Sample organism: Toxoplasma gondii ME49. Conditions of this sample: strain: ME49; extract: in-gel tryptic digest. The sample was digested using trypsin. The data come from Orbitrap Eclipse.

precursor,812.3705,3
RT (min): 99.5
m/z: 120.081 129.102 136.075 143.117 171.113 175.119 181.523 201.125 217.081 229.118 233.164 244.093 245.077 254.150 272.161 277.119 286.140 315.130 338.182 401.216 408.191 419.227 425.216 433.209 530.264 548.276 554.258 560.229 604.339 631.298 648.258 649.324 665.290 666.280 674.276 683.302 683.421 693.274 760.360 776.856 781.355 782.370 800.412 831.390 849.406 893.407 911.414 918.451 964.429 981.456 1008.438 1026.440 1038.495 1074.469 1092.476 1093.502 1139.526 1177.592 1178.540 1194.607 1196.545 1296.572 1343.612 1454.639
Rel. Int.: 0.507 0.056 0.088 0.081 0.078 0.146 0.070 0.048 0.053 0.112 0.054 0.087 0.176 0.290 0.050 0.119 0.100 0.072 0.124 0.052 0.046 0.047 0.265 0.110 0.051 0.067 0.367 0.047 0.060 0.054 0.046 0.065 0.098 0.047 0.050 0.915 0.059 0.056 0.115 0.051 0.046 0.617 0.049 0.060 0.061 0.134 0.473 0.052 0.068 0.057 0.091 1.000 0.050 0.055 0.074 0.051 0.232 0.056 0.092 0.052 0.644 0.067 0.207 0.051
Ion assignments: 175.119 y1, 338.182 y2, 425.216 y3, 554.258 y4, 683.302 y5, 782.370 y6, 911.414 y7, 1026.440 y8, 1139.526 y9, 1196.545 y10, 1343.612 y11, 272.161 b3, 419.227 b4, 548.276 b5, 649.324 b6, 849.406 b8, 964.429 b9, 1296.572 b12, 408.191 y3-NH3, 665.290 y5-H2O, 666.280 y5-NH3, 893.407 y7-H2O, 1008.438 y8-H2O, 1178.540 y10-H2O, 1454.639 y12-NH3, 254.150 b3-H2O, 401.216 b4-H2O, 530.264 b5-H2O, 760.360 b7-H2O, 831.390 b8-H2O, 1074.469 b10-H2O, 143.117 int GL-CO, 171.113 int GL, 201.125 int LD-CO, 217.081 int ES, 229.118 int LD, 244.093 int DQ, 245.077 int DE, 277.119 int FE, 286.140 int GLD, 315.130 int ADQ, 433.209 int FGLD, 120.081 F immonium, 136.075 Y immonium
Putative peptide: GTLFETEADQFGLDEVEESYR, probability 0.99
Modified residues: none | Calculated mass: 2434.0812 Da | Share of listed intensity explained: 88% | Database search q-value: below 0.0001 | Protein match: Sas10 C-terminal domain-containing protein (TGME49_316900, S8EQE2) | Protein positions: 42-62 | Neutral mass: 2434.090 Da | Order taken from the database: G1-L3, E7-A8